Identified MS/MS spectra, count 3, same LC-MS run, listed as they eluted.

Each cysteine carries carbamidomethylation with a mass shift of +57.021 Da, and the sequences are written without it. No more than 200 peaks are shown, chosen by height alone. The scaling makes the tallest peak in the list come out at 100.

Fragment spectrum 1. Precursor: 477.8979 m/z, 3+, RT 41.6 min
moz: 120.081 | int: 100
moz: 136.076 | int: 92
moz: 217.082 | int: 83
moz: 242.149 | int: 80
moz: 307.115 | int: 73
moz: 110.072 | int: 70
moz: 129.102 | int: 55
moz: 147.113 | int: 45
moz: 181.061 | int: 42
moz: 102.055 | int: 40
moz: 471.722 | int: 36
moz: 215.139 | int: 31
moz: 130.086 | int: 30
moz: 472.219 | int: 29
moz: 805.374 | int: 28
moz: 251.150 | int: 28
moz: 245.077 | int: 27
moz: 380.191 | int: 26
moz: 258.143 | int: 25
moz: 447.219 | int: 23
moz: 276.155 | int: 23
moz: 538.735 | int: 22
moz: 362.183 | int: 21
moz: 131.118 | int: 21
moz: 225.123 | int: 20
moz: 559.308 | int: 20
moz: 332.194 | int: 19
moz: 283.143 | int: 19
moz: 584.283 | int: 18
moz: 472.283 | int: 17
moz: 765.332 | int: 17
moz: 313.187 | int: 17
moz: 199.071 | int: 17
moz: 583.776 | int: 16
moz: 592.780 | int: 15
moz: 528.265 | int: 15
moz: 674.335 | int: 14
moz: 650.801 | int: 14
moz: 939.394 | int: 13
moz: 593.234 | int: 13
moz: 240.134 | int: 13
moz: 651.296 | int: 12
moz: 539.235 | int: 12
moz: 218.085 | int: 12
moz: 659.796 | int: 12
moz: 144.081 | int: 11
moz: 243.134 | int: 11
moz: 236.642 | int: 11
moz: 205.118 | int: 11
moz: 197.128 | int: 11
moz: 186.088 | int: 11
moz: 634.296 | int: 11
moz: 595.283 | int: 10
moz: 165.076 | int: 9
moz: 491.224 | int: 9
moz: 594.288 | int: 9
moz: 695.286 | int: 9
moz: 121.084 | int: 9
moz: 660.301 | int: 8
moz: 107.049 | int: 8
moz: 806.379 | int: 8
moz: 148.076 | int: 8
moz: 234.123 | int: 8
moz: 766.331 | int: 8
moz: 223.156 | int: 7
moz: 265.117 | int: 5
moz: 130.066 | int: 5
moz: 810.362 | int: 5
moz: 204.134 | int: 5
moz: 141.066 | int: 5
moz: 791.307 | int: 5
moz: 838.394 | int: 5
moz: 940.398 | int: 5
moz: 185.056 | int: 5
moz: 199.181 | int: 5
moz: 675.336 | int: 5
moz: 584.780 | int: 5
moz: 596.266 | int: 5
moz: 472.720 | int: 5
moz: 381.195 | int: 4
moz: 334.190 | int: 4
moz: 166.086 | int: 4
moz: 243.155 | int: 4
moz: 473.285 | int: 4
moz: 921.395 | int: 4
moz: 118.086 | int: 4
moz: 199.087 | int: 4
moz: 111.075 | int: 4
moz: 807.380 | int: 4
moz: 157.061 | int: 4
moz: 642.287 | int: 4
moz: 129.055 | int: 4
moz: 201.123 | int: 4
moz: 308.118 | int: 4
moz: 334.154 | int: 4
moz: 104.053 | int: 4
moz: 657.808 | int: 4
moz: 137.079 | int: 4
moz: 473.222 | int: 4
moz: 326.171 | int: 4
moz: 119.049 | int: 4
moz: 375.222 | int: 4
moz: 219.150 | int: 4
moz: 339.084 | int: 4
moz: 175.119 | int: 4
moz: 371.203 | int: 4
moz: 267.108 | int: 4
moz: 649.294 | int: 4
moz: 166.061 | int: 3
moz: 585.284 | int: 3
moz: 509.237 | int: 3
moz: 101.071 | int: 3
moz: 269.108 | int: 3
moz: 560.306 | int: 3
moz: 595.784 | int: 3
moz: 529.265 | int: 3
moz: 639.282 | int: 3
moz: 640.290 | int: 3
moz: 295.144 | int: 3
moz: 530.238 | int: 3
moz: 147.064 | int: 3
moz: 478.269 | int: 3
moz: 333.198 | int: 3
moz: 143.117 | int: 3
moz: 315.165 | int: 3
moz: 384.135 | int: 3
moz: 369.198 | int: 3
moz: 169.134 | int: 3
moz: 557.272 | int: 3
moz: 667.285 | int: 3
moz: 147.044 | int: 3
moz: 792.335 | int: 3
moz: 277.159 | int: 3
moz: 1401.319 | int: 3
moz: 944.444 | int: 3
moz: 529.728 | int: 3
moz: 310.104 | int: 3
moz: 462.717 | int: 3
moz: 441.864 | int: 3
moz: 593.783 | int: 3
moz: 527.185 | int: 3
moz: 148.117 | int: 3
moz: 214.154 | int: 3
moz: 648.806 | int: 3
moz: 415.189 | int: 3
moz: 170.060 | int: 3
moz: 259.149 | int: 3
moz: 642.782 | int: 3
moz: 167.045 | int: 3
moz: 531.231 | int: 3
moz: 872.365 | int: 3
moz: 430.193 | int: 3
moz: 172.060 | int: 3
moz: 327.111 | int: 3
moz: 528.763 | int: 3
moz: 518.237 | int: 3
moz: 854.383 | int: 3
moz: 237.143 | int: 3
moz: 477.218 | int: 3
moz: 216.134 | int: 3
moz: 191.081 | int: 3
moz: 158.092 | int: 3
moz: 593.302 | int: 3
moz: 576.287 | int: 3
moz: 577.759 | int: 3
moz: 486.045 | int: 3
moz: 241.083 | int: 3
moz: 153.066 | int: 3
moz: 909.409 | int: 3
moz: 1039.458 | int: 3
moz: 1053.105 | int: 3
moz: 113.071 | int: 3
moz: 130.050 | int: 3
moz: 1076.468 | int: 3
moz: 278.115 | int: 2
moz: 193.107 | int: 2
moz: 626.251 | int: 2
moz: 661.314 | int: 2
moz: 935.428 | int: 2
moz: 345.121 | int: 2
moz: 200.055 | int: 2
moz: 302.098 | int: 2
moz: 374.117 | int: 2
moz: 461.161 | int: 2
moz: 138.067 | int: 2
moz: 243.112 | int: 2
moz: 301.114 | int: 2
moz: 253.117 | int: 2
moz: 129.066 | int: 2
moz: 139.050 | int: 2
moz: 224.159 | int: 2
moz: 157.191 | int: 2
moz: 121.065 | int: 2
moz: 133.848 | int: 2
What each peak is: 101.071 -> Q immonium, 102.055 -> E immonium, 110.072 -> H immonium, 111.075 -> H immonium 13C, 120.081 -> F immonium, 121.084 -> F immonium 13C, 129.102 -> y1-H2O, 130.086 -> y1-NH3, 147.113 -> y1, 148.117 -> y1 13C, 215.139 -> a2, 225.123 -> b2-H2O, 243.134 -> b2, 258.143 -> y2-NH3, 259.149 -> y2-NH3 13C, 301.114 -> internal-N[Deamidated]GQ, 315.165 -> y3-NH3, 332.194 -> y3, 333.198 -> y3 13C, 362.183 -> b6²⁺, 380.191 -> internal-ELH, 381.195 -> internal-ELH 13C, 430.193 -> y4-NH3, 447.219 -> y4, 509.237 -> internal-ELHE, 529.728 -> y9-H2O²⁺, 538.735 -> y9²⁺, 539.235 -> y9²⁺ 13C, 594.288 -> y5, 595.283 -> y10²⁺, 595.784 -> y10²⁺ 13C, 659.796 -> y11²⁺, 660.301 -> y11²⁺ 13C, 810.362 -> y7, 838.394 -> b7, 921.395 -> y8-H2O, 1076.468 -> y9
Possible sequences:
1) IELHETDFN[Deamidated]GQK (98%)
PTMs: deamidation on N9
Bonds covered: 9 of 11
Order not shown by the fragments: H4-E5, G10-Q11
Looks chimeric with: DEELHMDSPVEK (3+), giving 245.077 -> b2, 276.155 -> y2, 374.117 -> b3, 375.222 -> y3, 559.308 -> y5, 674.335 -> y6, 805.374 -> y7

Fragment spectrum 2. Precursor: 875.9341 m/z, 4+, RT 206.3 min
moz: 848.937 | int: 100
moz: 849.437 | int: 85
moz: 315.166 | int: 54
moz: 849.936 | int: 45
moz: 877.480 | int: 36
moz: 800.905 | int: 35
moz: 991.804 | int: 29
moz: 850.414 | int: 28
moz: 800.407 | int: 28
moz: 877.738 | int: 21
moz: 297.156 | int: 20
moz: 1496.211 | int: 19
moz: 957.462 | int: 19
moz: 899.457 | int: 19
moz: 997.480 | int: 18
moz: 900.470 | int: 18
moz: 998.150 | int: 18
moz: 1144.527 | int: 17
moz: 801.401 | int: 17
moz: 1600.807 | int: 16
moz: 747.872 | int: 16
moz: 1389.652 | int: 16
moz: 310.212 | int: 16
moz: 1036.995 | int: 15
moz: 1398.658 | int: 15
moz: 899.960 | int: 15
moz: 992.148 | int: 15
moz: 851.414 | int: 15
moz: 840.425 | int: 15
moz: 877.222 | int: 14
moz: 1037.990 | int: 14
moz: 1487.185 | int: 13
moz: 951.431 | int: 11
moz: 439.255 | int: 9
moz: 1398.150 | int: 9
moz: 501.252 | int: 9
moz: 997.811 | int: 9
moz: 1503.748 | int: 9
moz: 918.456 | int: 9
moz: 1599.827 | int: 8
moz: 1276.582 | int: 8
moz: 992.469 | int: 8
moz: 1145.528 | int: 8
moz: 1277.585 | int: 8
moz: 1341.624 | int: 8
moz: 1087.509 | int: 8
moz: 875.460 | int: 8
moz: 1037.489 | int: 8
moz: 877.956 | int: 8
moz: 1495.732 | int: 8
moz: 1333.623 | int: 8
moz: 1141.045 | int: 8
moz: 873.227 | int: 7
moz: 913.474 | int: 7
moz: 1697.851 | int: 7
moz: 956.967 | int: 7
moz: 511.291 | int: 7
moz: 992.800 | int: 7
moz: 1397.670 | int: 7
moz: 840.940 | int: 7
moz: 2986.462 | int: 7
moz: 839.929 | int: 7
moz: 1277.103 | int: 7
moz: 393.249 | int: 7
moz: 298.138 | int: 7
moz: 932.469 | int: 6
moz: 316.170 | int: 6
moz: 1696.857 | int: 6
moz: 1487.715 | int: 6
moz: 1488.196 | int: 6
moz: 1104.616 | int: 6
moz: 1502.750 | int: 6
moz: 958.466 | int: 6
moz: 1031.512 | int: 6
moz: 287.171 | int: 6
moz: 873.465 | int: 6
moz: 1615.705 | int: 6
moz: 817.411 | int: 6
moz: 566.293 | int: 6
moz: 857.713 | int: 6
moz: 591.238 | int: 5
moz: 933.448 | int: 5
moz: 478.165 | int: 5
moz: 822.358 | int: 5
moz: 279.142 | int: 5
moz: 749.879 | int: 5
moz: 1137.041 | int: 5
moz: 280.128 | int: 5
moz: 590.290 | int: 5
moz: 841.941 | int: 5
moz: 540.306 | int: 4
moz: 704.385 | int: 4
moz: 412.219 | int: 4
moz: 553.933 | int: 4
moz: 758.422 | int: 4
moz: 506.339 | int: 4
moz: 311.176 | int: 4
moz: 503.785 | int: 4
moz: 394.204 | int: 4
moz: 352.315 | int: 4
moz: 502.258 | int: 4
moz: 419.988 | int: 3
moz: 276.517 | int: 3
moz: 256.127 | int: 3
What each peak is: 287.171 -> a3, 297.156 -> b3-H2O, 298.138 -> b3-NH3, 310.212 -> internal-LPV, 315.166 -> b3, 316.170 -> b3 13C, 393.249 -> internal-PVPV, 394.204 -> b4-H2O, 412.219 -> b4, 439.255 -> internal-PVLE, 511.291 -> b5, 540.306 -> internal-PVLET, 566.293 -> y15³⁺, 590.290 -> y5, 800.407 -> y14²⁺, 800.905 -> y14²⁺ 13C, 801.401 -> y14²⁺ 13C2, 839.929 -> y15-H2O²⁺, 840.425 -> y15-NH3²⁺, 848.937 -> y15²⁺, 849.437 -> y15²⁺ 13C, 849.936 -> y15²⁺ 13C2, 850.414 -> y7, 851.414 -> y7 13C, 899.457 -> y16²⁺, 899.960 -> y16²⁺ 13C, 933.448 -> y8-H2O, 956.967 -> y17²⁺, 997.480 -> y26³⁺, 997.811 -> y26³⁺ 13C, 998.150 -> y26³⁺ 13C2, 1036.995 -> y18²⁺, 1037.489 -> y18²⁺ 13C, 1037.990 -> y18²⁺ 13C2, 1087.509 -> y19²⁺, 1144.527 -> y20²⁺, 1276.582 -> y22²⁺, 1397.670 -> y24²⁺, 1487.185 -> y26-NH3²⁺, 1495.732 -> y26²⁺, 1502.750 -> y13, 1503.748 -> y13 13C, 1599.827 -> y14, 1696.857 -> y15, 1697.851 -> y15 13C
Possible sequences:
1) NSLPVPVLETYNTCDTPPPLNNLTPYRDDGK (99%)
PTMs: only the fixed ones
Bonds covered: 15 of 30
Order not shown by the fragments: N1-L3, P6-V7, L8-E9, T10-Y11, P19-T24, P25-Y26, R27-K31

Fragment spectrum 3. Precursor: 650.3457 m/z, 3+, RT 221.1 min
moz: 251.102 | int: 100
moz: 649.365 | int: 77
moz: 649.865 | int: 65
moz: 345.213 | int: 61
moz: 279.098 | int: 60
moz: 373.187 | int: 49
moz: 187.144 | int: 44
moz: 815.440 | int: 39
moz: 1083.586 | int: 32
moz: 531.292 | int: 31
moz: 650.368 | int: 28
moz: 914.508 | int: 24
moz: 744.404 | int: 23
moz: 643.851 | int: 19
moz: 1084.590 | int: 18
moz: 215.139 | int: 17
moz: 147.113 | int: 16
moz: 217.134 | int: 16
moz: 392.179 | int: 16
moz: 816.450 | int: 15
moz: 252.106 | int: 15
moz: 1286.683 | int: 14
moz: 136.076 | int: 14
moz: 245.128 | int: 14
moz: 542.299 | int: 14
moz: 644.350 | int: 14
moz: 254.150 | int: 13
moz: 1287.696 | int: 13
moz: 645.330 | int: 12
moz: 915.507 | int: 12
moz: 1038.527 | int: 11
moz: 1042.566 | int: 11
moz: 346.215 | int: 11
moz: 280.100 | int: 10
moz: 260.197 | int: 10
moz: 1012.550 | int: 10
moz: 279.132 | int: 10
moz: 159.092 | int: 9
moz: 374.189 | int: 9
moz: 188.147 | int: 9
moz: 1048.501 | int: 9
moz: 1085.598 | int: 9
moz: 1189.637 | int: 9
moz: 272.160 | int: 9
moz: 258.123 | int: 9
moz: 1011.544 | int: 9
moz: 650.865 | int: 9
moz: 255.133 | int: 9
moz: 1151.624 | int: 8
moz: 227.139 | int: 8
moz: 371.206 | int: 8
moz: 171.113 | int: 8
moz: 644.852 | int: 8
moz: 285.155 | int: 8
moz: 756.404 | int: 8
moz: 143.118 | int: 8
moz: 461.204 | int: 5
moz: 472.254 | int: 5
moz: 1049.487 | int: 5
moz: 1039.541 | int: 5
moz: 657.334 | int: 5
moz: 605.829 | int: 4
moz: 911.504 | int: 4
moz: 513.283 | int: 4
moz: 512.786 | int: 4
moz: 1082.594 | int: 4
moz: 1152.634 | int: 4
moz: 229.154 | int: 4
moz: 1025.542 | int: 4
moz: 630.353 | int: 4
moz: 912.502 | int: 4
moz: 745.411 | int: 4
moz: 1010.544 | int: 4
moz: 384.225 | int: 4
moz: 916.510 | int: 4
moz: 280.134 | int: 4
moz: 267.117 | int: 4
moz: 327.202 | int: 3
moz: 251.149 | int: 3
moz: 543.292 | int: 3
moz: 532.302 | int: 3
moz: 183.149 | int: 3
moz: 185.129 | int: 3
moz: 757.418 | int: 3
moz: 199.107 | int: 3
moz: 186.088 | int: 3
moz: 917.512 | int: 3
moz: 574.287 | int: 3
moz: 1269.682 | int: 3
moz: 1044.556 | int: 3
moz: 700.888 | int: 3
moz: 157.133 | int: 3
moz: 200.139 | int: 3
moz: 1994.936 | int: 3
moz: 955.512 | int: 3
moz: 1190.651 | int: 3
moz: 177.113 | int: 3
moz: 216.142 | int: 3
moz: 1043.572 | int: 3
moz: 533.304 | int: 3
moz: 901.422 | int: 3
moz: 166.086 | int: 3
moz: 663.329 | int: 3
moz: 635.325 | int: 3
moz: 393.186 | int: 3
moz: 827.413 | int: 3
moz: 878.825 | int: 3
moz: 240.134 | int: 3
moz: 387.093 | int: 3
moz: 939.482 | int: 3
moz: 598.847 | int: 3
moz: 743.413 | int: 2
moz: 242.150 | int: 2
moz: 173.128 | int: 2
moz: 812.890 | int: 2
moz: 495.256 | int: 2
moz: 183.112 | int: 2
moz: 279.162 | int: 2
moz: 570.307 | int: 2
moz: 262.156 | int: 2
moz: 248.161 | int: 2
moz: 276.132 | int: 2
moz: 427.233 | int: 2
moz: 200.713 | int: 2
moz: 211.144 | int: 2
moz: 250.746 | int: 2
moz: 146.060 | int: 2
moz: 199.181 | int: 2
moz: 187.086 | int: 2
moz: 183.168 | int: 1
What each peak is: 136.076 -> Y immonium, 143.118 -> internal-VA-CO, 147.113 -> y1, 157.133 -> internal-IA-CO, 159.092 -> W immonium, 171.113 -> internal-VA, 183.149 -> internal-LP-CO, 185.129 -> internal-IA, 186.088 -> internal-AN, 199.107 -> internal-PT, 211.144 -> internal-LP, 217.134 -> internal-PF-CO, 245.128 -> internal-PF, 248.161 -> y2, 251.102 -> a2, 252.106 -> a2 13C, 254.150 -> internal-IAS-H2O, 272.160 -> internal-IAS, 276.132 -> internal-FQ, 279.098 -> b2, 280.100 -> b2 13C, 285.155 -> internal-VAN, 327.202 -> y3-H2O, 345.213 -> y3, 346.215 -> y3 13C, 373.187 -> internal-PFQ, 374.189 -> internal-PFQ 13C, 384.225 -> internal-VANV, 392.179 -> b3, 393.186 -> b3 13C, 472.254 -> internal-PFQV, 512.786 -> y9-H2O²⁺, 513.283 -> y4-H2O, 531.292 -> y4, 543.292 -> internal-PFQVA, 643.851 -> y11²⁺, 644.350 -> y11²⁺ 13C, 644.852 -> y11²⁺ 13C2, 645.330 -> b6-H2O, 657.334 -> internal-PFQVAN, 663.329 -> b6, 744.404 -> y6, 745.411 -> y6 13C, 815.440 -> y7, 816.450 -> y7 13C, 914.508 -> y8, 915.507 -> y8 13C, 916.510 -> y8 13C2, 917.512 -> y8 13C3, 1025.542 -> y9-NH3, 1042.566 -> y9, 1043.572 -> y9 13C, 1189.637 -> y10, 1286.683 -> y11, 1287.696 -> y11 13C
Possible sequences:
1) DYIASLPFQVANVWPTK (99%)
PTMs: none
Bonds covered: 12 of 16
Order not shown by the fragments: D1-Y2, A4-L6, N12-V13

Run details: The biological material was derived from Homo sapiens. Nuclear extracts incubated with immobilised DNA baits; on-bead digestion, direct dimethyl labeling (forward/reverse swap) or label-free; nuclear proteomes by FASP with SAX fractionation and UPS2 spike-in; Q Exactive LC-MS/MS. Conditions of this sample: material: peripheral blood mononuclear cell nuclear extract; treatment: none (nuclear proteome); extract: nuclear extract, FASP digest; method: label-free, SAX fractionation; fraction: SAX pH 4. The peptides result from digestion with trypsin. Precursors were fragmented using HCD.